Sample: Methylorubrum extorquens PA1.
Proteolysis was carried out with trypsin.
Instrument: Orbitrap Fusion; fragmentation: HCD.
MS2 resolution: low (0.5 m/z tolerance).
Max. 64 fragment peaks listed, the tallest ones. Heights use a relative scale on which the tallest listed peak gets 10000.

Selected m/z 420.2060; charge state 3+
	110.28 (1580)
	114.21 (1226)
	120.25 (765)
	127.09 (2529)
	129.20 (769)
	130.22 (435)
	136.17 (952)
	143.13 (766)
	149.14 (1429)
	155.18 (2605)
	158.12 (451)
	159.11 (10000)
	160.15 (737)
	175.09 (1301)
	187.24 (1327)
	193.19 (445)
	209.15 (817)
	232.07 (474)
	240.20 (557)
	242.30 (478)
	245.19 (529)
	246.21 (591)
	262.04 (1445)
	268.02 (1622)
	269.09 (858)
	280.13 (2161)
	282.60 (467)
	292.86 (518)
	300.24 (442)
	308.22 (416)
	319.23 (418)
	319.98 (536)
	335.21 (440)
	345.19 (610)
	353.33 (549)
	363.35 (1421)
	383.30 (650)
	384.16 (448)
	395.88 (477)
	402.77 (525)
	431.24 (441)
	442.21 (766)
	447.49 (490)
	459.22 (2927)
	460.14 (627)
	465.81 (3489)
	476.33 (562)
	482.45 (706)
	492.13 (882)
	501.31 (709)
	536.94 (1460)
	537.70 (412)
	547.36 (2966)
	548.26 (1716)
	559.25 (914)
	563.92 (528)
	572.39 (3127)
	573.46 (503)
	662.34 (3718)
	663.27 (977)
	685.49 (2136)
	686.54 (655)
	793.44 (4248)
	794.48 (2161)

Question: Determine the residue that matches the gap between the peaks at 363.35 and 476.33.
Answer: Subtraction gives 112.98, which matches the residue mass of leucine or isoleucine (L/I) (113.08).

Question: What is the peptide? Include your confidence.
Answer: SVAAHMDALMGR, very strong

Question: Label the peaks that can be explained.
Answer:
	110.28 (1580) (imm(H))
	114.21 (1226) (none)
	120.25 (765) (none)
	127.09 (2529) (none)
	129.20 (769) (none)
	130.22 (435) (none)
	136.17 (952) (none)
	143.13 (766) (none)
	149.14 (1429) (none)
	155.18 (2605) (none)
	158.12 (451) (y1-NH3)
	159.11 (10000) (a2)
	160.15 (737) (none)
	175.09 (1301) (y1)
	187.24 (1327) (b2)
	193.19 (445) (none)
	209.15 (817) (none)
	232.07 (474) (y2)
	240.20 (557) (b3-H2O)
	242.30 (478) (none)
	245.19 (529) (none)
	246.21 (591) (none)
	262.04 (1445) (none)
	268.02 (1622) (none)
	269.09 (858) (none)
	280.13 (2161) (none)
	282.60 (467) (none)
	292.86 (518) (none)
	300.24 (442) (none)
	308.22 (416) (none)
	319.23 (418) (none)
	319.98 (536) (none)
	335.21 (440) (none)
	345.19 (610) (y3-H2O)
	353.33 (549) (none)
	363.35 (1421) (y3)
	383.30 (650) (none)
	384.16 (448) (none)
	395.88 (477) (none)
	402.77 (525) (none)
	431.24 (441) (none)
	442.21 (766) (none)
	447.49 (490) (none)
	459.22 (2927) (y4-NH3)
	460.14 (627) (y4-NH3 iso1)
	465.81 (3489) (y8++)
	476.33 (562) (y4)
	482.45 (706) (none)
	492.13 (882) (none)
	501.31 (709) (y9++)
	536.94 (1460) (y10++)
	537.70 (412) (none)
	547.36 (2966) (y5)
	548.26 (1716) (none)
	559.25 (914) (none)
	563.92 (528) (none)
	572.39 (3127) (none)
	573.46 (503) (none)
	662.34 (3718) (y6)
	663.27 (977) (y6 iso1)
	685.49 (2136) (none)
	686.54 (655) (none)
	793.44 (4248) (y7)
	794.48 (2161) (y7 iso1)